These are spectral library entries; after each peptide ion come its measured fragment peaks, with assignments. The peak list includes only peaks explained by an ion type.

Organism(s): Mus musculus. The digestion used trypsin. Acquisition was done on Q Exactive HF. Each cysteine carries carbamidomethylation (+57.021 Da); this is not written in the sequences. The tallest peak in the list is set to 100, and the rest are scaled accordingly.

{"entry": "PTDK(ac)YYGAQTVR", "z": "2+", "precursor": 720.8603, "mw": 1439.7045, "peak_list": [[126.091,91.6,"immonium K(ac)-NH3"],[136.076,11.7,"immonium Y"],[171.112,13.8,"a2"],[175.119,37.9,"y1"],[199.108,14.3,"b2"],[296.126,11.8,"b3-H2O"],[314.134,11.3,"b3"],[484.239,17.9,"b4"],[631.349,37.8,"y6"],[794.415,100.0,"y7"],[957.478,55.7,"y8"],[1242.610,24.3,"y10"],[1343.648,27.6,"y11"]]}
Confidence in the match: very strong, 99%